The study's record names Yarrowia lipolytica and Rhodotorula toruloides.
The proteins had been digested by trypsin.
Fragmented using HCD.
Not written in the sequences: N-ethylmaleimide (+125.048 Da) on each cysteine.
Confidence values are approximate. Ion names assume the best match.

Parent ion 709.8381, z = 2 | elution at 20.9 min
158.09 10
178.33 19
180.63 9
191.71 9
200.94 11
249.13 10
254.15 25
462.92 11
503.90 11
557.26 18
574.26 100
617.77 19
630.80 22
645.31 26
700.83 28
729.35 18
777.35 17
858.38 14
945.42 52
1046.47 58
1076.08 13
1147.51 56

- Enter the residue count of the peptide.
  Length: 13 residues.

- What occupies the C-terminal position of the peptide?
  Arginine, written R.

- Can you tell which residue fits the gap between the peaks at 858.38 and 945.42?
  The observed gap, 87.04, agrees with the residue mass of serine (S), 87.03.

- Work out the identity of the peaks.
  574.26 y10^2, 1046.47 y9, 1147.51 y10, 945.42 y8, 700.83 prec-H2O^2, 254.15 b3-H2O, 630.80 y11^2, 557.26 y4, 729.35 y6, 858.38 y7, 158.09 y1-NH3

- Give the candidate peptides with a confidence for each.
  GTLTTSETAHNMR
Confidence in the match: 99%

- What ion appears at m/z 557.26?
  Ion: y4. m/z: 557.26. Corresponds to the last 4 residues (HNMR), charge 1+.

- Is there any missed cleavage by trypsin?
  No, none.

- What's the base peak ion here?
  m/z 574.26 is y10^2: the last 10 residues (TTSETAHNMR), charge 2+.